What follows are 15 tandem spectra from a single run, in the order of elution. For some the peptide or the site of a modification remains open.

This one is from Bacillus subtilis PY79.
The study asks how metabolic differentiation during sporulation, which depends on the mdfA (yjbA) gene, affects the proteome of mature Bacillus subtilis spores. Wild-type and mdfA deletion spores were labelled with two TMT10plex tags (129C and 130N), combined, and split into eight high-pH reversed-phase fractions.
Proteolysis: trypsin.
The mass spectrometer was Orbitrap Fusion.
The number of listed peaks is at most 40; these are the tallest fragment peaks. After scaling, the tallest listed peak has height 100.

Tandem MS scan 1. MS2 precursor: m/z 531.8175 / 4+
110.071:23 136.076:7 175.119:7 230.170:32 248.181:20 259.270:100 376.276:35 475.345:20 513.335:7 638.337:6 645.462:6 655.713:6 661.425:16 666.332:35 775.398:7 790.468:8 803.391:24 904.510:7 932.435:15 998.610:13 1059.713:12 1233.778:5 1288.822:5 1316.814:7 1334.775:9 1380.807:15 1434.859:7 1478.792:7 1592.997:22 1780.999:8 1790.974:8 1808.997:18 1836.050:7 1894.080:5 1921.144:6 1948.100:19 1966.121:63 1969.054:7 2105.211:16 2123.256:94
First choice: (+229.16)-INEYK(+229.16)EQDK(+229.16)IR with an M+1 precursor
Estimated probability: 40%
Other contenders: another sequence or form (prob. 60%)
Identified fragments: 2123.256 (precursor) | 230.170 (intact tag) | 1780.999 (y10) | 175.119 (y1) | 1478.792 (b8) | 1836.050 (b9) | 136.076 (imm. Y) | 645.462 (y3)

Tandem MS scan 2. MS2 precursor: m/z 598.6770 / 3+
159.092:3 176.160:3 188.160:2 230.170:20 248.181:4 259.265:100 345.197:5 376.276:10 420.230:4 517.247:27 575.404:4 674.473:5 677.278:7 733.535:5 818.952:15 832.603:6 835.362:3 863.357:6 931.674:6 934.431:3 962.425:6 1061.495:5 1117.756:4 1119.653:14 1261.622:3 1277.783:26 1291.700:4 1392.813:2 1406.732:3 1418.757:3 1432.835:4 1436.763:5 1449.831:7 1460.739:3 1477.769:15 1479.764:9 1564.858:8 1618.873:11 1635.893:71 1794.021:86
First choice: (+229.16)-DGN(+0.98)C(+57.02)WVVK(+229.16)K(+229.16)
Estimated probability: 99%
Other contenders: -
PTMs: a TMT 6/10/11-plex tag on the N-terminus, deamidation on N3, carbamidomethylation on C4, a TMT 6/10/11-plex tag on K8 and a TMT 6/10/11-plex tag on K9
Cleavages seen: 8 of 8
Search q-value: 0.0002
Taxon: Bacillus subtilis
Identified fragments: 1794.021 (precursor) | 517.247 (b3) | 1277.783 (y6) | 230.170 (intact tag) | 376.276 (y1) | 1449.831 (y8) | 677.278 (b4) | 962.425 (b6) | 832.603 (y3) | 863.357 (b5) | 931.674 (y4) | 733.535 (y2) | 345.197 (b1) | 1061.495 (b7) | 1117.756 (y5) | 835.362 (a5) | 1418.757 (b8) | 159.092 (imm. W) | 934.431 (a6) | 1392.813 (y7)

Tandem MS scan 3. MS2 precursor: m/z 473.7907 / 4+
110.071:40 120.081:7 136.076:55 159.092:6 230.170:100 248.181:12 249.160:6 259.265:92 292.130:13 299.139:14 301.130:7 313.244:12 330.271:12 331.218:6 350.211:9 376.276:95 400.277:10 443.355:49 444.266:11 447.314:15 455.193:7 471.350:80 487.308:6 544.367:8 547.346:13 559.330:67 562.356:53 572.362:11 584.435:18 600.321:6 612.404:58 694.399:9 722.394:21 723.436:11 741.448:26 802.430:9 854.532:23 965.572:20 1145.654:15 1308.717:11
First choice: K(+229.16)IIYYQLEHVK(+229.16)
Estimated probability: 55%
Other contenders: (+229.16)-KIIYYQLEHVK(+229.16) (prob. 40%)
The site of the modification is ambiguous.
Taxon: Bacillus subtilis
Identified fragments for the leading candidate: 230.170 (intact tag) | 376.276 (y1) | 471.350 (b2) | 612.404 (y3) | 136.076 (imm. Y) | 443.355 (a2) | 110.071 (imm. H) | 741.448 (y4) | 854.532 (y5) | 965.572 (y6-NH3) | 584.435 (b3) | 1145.654 (y7) | 292.130 (int(YQ)) | 330.271 (a1) | 1308.717 (y8) | 723.436 (y4-H2O) | 455.193 (int(YYQ))

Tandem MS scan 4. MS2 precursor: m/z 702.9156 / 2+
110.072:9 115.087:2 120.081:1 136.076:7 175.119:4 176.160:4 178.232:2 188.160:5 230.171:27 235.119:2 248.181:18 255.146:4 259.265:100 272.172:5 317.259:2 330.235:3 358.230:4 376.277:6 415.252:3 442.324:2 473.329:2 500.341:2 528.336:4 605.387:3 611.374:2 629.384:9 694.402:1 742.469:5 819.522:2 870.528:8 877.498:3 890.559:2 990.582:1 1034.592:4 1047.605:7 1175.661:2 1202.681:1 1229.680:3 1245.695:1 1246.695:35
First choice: (+229.16)-QGITIQYVPR with an M+1 precursor
Estimated probability: 99%
Other contenders: -
PTMs: a TMT 6/10/11-plex tag on the N-terminus
Cleavages seen: 8 of 9
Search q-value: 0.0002
Taxon: Bacillus subtilis
Identified fragments: 230.171 (intact tag) | 629.384 (b4) | 870.528 (b6) | 136.076 (imm. Y) | 272.172 (y2) | 742.469 (b5) | 255.146 (y2-NH3) | 528.336 (b3) | 175.119 (y1) | 358.230 (b1) | 415.252 (b2) | 330.235 (a1) | 611.374 (b4-H2O) | 500.341 (a3)

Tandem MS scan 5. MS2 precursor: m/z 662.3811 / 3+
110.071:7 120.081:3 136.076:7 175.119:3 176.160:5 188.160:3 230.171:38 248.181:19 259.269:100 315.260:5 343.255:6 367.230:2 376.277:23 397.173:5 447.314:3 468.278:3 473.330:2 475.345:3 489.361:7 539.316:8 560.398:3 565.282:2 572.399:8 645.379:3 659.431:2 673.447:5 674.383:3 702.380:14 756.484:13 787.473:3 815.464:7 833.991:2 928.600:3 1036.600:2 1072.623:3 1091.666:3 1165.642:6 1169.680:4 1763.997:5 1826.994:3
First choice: (+229.16)-HTAYLPPSDVNALK(+229.16) with an M+1 precursor
Estimated probability: 99%
Other contenders: -
PTMs: a TMT 6/10/11-plex tag on the N-terminus and a TMT 6/10/11-plex tag on K14
Cleavages seen: 9 of 13
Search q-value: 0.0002
Taxon: Bacillus subtilis
Identified fragments: 230.171 (intact tag) | 376.277 (y1) | 702.380 (b4) | 756.484 (y5-NH3) | 539.316 (b3) | 489.361 (y2) | 815.464 (b5) | 136.076 (imm. Y) | 110.071 (imm. H) | 397.173 (int(PPSD)) | 1169.680 (y9) | 560.398 (y3) | 674.383 (a4) | 1072.623 (y8) | 468.278 (b2) | 787.473 (a5) | 367.230 (b1)

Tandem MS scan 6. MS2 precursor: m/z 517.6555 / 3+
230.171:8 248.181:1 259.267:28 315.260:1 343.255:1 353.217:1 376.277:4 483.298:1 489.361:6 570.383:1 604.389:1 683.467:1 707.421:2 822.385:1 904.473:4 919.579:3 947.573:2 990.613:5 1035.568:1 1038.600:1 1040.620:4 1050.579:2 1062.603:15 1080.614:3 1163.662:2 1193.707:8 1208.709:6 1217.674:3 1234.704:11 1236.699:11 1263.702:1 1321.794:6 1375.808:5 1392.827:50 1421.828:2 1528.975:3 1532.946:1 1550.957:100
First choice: no peptide assigned

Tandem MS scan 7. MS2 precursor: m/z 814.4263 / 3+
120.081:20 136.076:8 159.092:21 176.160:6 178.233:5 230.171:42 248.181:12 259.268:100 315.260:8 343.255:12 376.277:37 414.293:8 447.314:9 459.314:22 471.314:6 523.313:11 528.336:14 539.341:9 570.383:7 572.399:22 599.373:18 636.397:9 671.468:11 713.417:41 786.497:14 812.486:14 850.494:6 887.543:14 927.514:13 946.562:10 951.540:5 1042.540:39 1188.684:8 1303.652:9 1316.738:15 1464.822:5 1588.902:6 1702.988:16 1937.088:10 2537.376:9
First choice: (+229.16)-IAGGANVDDFNWTDVLM(+15.99)K(+229.16) with an M+1 precursor
Estimated probability: 99%
Other contenders: -
PTMs: a TMT 6/10/11-plex tag on the N-terminus, oxidation on M17 and a TMT 6/10/11-plex tag on K18
Cleavages seen: 15 of 17
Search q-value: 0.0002
Taxon: Bacillus subtilis
Identified fragments: 230.171 (intact tag) | 713.417 (b6) | 1042.540 (b9) | 376.277 (y1) | 459.314 (y2-CH4SO) | 572.399 (y3-CH4SO) | 159.092 (imm. W) | 120.081 (imm. F) | 599.373 (b5) | 786.497 (y5-CH4SO) | 887.543 (y6-CH4SO) | 812.486 (b7) | 528.336 (b4) | 927.514 (b8) | 343.255 (b1) | 523.313 (y2) | 671.468 (y4-CH4SO) | 636.397 (y3) | 1303.652 (b11) | 414.293 (b2) | 315.260 (a1) | 850.494 (y5) | 471.314 (b3) | 951.540 (y6)

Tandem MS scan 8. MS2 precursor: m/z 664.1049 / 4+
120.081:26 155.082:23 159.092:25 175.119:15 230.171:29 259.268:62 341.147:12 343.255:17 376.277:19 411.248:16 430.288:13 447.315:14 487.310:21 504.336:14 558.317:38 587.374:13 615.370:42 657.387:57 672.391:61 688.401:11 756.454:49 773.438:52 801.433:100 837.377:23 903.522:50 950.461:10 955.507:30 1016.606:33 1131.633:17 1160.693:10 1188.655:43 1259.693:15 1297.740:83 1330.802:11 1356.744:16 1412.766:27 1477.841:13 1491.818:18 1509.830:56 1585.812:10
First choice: (+229.16)-LSGQGEPGIN(+0.98)GGPAGDLFVVFHVR
Estimated probability: 85%
Other contenders: another sequence or form (prob. 15%)
PTMs: a TMT 6/10/11-plex tag on the N-terminus and deamidation on N10
Cleavages seen: 19 of 23
Taxon: Bacillus subtilis
Identified fragments: 801.433 (b6) | 672.391 (b5) | 657.387 (y5) | 773.438 (a6) | 903.522 (y7) | 756.454 (y6) | 1188.655 (y10) | 615.370 (b4) | 558.317 (y4) | 1016.606 (y8) | 955.507 (b8) | 230.171 (intact tag) | 120.081 (imm. F) | 155.082 (int(PG)) | 487.310 (b3) | 1131.633 (y9) | 343.255 (b1) | 411.248 (y3) | 1356.744 (y12) | 1259.693 (y11) | 175.119 (y1) | 587.374 (a4) | 430.288 (b2) | 341.147 (int(GEPG)) | 1585.812 (y15)

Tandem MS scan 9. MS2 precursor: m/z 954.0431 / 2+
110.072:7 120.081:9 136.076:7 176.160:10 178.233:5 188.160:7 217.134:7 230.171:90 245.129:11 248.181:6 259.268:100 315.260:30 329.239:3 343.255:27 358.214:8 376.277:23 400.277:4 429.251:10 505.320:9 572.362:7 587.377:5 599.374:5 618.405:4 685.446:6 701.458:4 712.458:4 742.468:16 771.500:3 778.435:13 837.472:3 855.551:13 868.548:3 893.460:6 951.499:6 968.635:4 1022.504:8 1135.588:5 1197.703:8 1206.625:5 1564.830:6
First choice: (+229.16)-IPFLAIEDC(+57.02)IEK(+229.16) with an M+1 precursor
Estimated probability: 99%
Other contenders: -
PTMs: a TMT 6/10/11-plex tag on the N-terminus, carbamidomethylation on C9 and a TMT 6/10/11-plex tag on K12
Cleavages seen: 10 of 11
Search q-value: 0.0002
Taxon: Bacillus subtilis
Identified fragments: 230.171 (intact tag) | 315.260 (a1) | 343.255 (b1) | 376.277 (y1) | 778.435 (y4) | 429.251 (int(PFLA)) | 120.081 (imm. F) | 505.320 (y2) | 358.214 (int(PFL)) | 1022.504 (y6) | 893.460 (y5) | 1135.588 (y7) | 1206.625 (y8) | 587.377 (b3) | 618.405 (y3) | 771.500 (b5)

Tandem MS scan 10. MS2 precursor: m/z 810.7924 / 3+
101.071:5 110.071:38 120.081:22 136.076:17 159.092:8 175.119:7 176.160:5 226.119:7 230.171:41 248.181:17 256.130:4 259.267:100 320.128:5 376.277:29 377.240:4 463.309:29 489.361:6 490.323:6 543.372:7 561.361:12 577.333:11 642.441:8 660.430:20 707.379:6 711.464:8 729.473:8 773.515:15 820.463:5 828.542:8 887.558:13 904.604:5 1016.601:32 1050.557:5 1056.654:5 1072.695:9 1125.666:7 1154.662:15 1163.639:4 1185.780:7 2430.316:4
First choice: (+229.16)-FIAVLNEHILTELEN(+0.98)SK(+229.16) with an M+1 precursor
Estimated probability: 90%
Other contenders: -
PTMs: a TMT 6/10/11-plex tag on the N-terminus, deamidation on N15 and a TMT 6/10/11-plex tag on K17
Cleavages seen: 14 of 16
Taxon: Bacillus subtilis
Identified fragments: 230.171 (intact tag) | 110.071 (imm. H) | 1016.601 (b7) | 463.309 (y2) | 376.277 (y1) | 120.081 (imm. F) | 660.430 (b4) | 773.515 (b5) | 887.558 (b6) | 561.361 (b3) | 577.333 (b8^2) | 707.379 (y4) | 490.323 (b2) | 820.463 (y5) | 1050.557 (y7) | 1163.639 (y8) | 377.240 (b1)

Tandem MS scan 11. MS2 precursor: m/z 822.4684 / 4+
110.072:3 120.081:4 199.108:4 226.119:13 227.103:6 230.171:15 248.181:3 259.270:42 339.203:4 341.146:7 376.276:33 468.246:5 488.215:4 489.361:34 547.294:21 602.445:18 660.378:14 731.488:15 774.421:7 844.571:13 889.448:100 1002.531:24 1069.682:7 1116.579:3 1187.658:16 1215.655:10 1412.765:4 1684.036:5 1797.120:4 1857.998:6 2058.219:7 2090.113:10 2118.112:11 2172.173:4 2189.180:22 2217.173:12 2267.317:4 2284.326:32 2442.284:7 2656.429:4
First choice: (+229.16)-TSELNDIPENFIVRPYVPQLEILK(+229.16) with an M+1 precursor
Estimated probability: 99%
Other contenders: -
PTMs: a TMT 6/10/11-plex tag on the N-terminus and a TMT 6/10/11-plex tag on K24
Cleavages seen: 16 of 23
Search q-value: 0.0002
Taxon: Bacillus subtilis
Identified fragments: 889.448 (b6) | 489.361 (y2) | 376.276 (y1) | 2284.326 (y17) | 1002.531 (b7) | 2189.180 (a17) | 547.294 (b3) | 602.445 (y3) | 230.171 (intact tag) | 731.488 (y4) | 660.378 (b4) | 844.571 (y5) | 226.119 (int(PQ)) | 2217.173 (b17) | 2118.112 (b16) | 2090.113 (a16) | 2058.219 (y15) | 341.146 (int(PEN)) | 2442.284 (b19) | 774.421 (b5) | 1069.682 (y7) | 1857.998 (b14) | 227.103 (int(PE)) | 1684.036 (y12) | 468.246 (int(PQLE)) | 1797.120 (y13) | 120.081 (imm. F) | 488.215 (int(PENF)) | 199.108 (int(PE-CO)) | 339.203 (int(PQL)) | 2267.317 (y17-NH3)

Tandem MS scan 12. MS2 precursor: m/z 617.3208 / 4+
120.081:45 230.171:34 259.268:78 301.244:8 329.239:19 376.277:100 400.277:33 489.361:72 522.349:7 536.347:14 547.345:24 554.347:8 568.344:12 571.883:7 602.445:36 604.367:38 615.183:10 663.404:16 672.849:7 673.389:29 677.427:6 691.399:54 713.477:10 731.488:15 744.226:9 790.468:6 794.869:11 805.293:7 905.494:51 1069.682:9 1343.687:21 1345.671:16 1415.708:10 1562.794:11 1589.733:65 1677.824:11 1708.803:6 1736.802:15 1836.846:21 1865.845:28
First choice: (+229.16)-VAFGSVDFAPC(+57.02)ADFELLK(+229.16) plus a sodium ion in place of a proton (+21.982 Da), site not determined
Estimated probability: 90%
Other contenders: -
Taxon: Bacillus subtilis
Identified fragments: 376.277 (y1) | 489.361 (y2) | 691.399 (b5) | 905.494 (b7) | 120.081 (imm. F) | 604.367 (b4) | 602.445 (y3) | 230.171 (intact tag) | 400.277 (b2) | 673.389 (b5-H2O) | 547.345 (b3) | 1343.687 (y9) | 329.239 (b1) | 663.404 (a5) | 731.488 (y4) | 713.477 (y4-H2O) | 301.244 (a1) | 790.468 (b6)

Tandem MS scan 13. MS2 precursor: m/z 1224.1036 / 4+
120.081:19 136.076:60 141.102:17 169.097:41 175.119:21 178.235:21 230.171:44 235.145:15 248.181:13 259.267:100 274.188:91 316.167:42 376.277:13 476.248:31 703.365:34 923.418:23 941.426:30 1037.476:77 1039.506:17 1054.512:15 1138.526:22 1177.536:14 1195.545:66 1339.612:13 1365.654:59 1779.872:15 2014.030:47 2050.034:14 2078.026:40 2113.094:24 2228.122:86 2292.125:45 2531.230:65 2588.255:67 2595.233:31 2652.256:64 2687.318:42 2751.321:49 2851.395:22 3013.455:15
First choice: (+229.16)-M(+15.99)FQDSSLSESYAEK(+229.16)VDSTDGVYVVPAFVGLGTPYWDSDVR with an M+2 precursor
Estimated probability: 90%
Other contenders: -
PTMs: a TMT 6/10/11-plex tag on the N-terminus, oxidation on M1 and a TMT 6/10/11-plex tag on K14
Cleavages seen: 16 of 39
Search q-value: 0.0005
Taxon: Bacillus subtilis
Identified fragments: 274.188 (y2) | 2228.122 (b16-CH4SO) | 1037.476 (y8) | 2588.255 (b20-CH4SO) | 1195.545 (y10) | 2531.230 (b19-CH4SO) | 2652.256 (b20) | 136.076 (imm. Y) | 1365.654 (y12) | 2751.321 (b21) | 2014.030 (b14-CH4SO) | 2292.125 (b16) | 230.171 (intact tag) | 316.167 (int(PAF)) | 2687.318 (b21-CH4SO) | 169.097 (int(PA)) | 2078.026 (b14) | 703.365 (b4-CH4SO) | 476.248 (y4) | 2595.233 (b19) | 941.426 (b6) | 2113.094 (b15-CH4SO) | 923.418 (b6-H2O) | 1138.526 (y9) | 175.119 (y1) | 120.081 (imm. F) | 141.102 (int(PA-CO)) | 3013.455 (b23) | 1779.872 (y16) | 1054.512 (b7) | 1177.536 (y10-H2O) | 2050.034 (a14) | 1339.612 (b10-H2O)

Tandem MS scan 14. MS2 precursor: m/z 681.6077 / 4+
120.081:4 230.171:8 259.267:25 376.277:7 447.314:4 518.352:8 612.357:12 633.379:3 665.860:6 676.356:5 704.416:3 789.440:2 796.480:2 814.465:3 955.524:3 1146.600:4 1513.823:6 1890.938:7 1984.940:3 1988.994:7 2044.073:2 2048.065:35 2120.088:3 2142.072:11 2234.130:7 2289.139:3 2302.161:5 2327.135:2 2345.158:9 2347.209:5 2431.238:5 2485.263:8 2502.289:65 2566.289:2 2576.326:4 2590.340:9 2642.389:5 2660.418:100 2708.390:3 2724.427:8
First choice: no confident match

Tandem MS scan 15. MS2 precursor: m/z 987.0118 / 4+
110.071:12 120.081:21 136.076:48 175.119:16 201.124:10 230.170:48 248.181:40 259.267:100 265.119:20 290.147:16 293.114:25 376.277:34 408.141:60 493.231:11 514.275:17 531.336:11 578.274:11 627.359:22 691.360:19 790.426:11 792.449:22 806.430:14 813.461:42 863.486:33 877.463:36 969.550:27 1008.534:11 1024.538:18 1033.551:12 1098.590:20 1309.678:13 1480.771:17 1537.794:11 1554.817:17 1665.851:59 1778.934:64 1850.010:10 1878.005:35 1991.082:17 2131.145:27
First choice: (+229.16)-YEDIPEFPVSTVEGHAGQLVLGTLEGVSVIAM(+15.99)QGR with an M+1 precursor
Estimated probability: 50%
Other contenders: (+229.16)-YEDIPEFPVSTVEGHAGQ(+0.98)LVLGTLEGVSVIAM(+15.99)QGR (prob. 5%); another sequence or form (prob. 45%)
Either deamidation, or the instrument picked a heavier isotope.
Identified fragments for the leading candidate: 136.076 (imm. Y) | 230.170 (intact tag) | 813.461 (y8-CH4SO) | 877.463 (y8) | 969.550 (y10-CH4SO) | 627.359 (y6-CH4SO) | 120.081 (imm. F) | 1098.590 (y11-CH4SO) | 691.360 (y6) | 514.275 (y5-CH4SO) | 175.119 (y1) | 110.071 (imm. H) | 1033.551 (y10) | 578.274 (y5) | 790.426 (y7)